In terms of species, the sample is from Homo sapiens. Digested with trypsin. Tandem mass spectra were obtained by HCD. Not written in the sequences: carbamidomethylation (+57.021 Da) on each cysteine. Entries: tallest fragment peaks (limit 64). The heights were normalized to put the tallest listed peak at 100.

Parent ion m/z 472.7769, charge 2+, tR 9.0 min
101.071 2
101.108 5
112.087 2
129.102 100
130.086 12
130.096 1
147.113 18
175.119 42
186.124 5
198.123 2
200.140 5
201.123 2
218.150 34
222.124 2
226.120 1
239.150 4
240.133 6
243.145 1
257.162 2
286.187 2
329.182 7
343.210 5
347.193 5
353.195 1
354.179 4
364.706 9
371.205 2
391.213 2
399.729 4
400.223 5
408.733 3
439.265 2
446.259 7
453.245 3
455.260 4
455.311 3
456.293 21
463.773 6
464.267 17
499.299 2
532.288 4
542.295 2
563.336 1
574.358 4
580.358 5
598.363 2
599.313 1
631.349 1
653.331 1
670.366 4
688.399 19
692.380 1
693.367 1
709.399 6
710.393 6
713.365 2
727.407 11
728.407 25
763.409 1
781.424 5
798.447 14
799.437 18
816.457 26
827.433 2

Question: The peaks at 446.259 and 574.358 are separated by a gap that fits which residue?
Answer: Peak-to-peak difference 128.099; matches lysine (K), residue mass 128.095.

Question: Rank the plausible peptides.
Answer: KQNKVEAK [99%]

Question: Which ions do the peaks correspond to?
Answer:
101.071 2 imm Q
101.108 5 a1
112.087 2 none
129.102 100 y1-H2O
130.086 12 y1-NH3
130.096 1 none
147.113 18 y1
175.119 42 none
186.124 5 none
198.123 2 none
200.140 5 y2-H2O
201.123 2 y2-NH3
218.150 34 y2
222.124 2 none
226.120 1 none
239.150 4 b2-H2O
240.133 6 b2-NH3
243.145 1 internal NK
257.162 2 b2
286.187 2 none
329.182 7 y3-H2O
343.210 5 a3
347.193 5 y3
353.195 1 b3-H2O
354.179 4 b3-NH3
364.706 9 none
371.205 2 b3
391.213 2 b7-NH3++
399.729 4 b7++
400.223 5 y7-NH3++
408.733 3 y7++
439.265 2 none
446.259 7 y4
453.245 3 none
455.260 4 none
455.311 3 none
456.293 21 none
463.773 6 parent-H2O++
464.267 17 parent-NH3++
499.299 2 b4
532.288 4 none
542.295 2 none
563.336 1 none
574.358 4 y5
580.358 5 b5-H2O
598.363 2 b5
599.313 1 none
631.349 1 none
653.331 1 none
670.366 4 none
688.399 19 y6
692.380 1 none
693.367 1 none
709.399 6 b6-H2O
710.393 6 none
713.365 2 none
727.407 11 b6
728.407 25 none
763.409 1 none
781.424 5 b7-NH3
798.447 14 b7
799.437 18 y7-NH3
816.457 26 y7
827.433 2 none

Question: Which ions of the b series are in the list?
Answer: b2, b3, b4, b5, b6 and b7.

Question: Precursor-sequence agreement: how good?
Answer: Error in ppm: -6.2 (calculated m/z 472.7798).

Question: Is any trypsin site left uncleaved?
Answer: 2, after K1 and K4.